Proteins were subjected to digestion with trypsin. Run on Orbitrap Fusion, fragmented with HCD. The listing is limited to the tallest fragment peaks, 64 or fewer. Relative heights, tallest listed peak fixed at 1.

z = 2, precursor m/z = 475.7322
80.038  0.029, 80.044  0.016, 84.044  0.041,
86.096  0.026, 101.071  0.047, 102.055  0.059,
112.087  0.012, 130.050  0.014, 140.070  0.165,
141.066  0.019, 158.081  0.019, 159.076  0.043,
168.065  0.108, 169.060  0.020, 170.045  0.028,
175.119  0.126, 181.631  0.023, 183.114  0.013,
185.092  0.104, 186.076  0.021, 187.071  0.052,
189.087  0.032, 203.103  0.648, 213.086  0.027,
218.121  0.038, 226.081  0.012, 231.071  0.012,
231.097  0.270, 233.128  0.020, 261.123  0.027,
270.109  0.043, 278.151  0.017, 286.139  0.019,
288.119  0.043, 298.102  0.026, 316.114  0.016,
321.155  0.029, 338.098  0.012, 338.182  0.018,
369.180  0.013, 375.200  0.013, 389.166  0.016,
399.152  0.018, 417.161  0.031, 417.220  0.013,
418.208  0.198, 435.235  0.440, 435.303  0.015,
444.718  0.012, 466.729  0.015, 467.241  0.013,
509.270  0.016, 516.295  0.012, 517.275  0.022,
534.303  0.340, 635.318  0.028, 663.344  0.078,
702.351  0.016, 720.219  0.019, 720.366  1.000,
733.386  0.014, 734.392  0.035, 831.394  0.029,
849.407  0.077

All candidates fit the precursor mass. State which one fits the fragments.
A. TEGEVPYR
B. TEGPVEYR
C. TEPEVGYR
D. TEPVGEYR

Result: A, TEGEVPYR.

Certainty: near certain, 99%
Marked peaks:
84.04: Imm-E-H2O
102.06: Imm-E
112.09: Imm-R-NH3
159.08: int(EG-CO)
169.06: int(EG-H2O)
175.12: y1
187.07: int(EG)
203.10: a2
213.09: b2-H2O
231.10: b2
233.13: int(PY-CO)
261.12: int(PY)
270.11: b3-H2O
286.14: int(GEV)
288.12: b3
298.10: int(EGE-H2O)
316.11: int(EGE)
321.16: y2-NH3
338.18: y2
389.17: a4
399.15: b4-H2O
417.16: b4
418.21: y3-NH3
435.24: y3
466.73: precursor-H2O 2+
516.30: y4-H2O
517.28: y4-NH3
534.30: y4
663.34: y5
702.35: y6-H2O
720.37: y6
831.39: y7-H2O
849.41: y7